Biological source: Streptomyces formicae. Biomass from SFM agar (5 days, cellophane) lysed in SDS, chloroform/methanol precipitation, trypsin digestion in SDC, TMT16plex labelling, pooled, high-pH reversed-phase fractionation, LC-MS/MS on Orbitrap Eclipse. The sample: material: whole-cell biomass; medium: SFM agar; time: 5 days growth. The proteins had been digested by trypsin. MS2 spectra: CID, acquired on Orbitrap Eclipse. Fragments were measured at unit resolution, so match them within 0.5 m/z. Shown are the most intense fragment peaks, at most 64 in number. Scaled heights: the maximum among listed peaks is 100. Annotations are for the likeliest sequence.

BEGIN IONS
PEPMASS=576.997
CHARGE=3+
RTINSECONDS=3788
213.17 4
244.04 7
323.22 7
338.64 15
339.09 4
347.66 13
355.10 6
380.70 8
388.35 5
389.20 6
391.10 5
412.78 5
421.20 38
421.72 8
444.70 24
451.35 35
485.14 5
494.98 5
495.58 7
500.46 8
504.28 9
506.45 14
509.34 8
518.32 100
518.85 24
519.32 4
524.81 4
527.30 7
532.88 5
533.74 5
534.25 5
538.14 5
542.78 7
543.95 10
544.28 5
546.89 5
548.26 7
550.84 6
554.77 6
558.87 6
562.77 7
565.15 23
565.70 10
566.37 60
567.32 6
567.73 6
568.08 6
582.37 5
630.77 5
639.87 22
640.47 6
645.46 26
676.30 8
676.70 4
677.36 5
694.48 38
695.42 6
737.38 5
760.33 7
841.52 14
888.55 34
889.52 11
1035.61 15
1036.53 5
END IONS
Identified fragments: [(451.35, "y(1)"), (566.37, "y(2)"), (694.48, "y(3)"), (347.66, "y(3)(2+)"), (841.52, "y(4)"), (421.20, "y(4)(2+)"), (542.78, "y(6)(2+)"), (506.45, "y(7)(3+)"), (213.17, "b(2)"), (645.46, "b(3)"), (323.22, "b(3)(2+)"), (380.70, "b(4)(2+)"), (888.55, "b(5)"), (444.70, "b(5)(2+)"), (1035.61, "b(6)"), (518.32, "b(6)(2+)"), (582.37, "b(7)(2+)"), (639.87, "b(8)(2+)"), (567.32, "y(2)+i"), (695.42, "y(3)+i"), (889.52, "b(5)+i"), (1036.53, "b(6)+i")]
Best match: (+42.01)-GIK(+304.21)DQFQDK(+304.21) [0.99]
Molecular formula: C65[13C]14H127N15[15N]4O23
Share of listed intensity explained: 62%
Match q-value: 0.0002
From protein: CsbD-like domain-containing protein (KY5_3369, A0A291QA62)
Taxon: Streptomyces formicae
Observed mass: 1727.969 Da
Order not shown by the fragments: G1-I2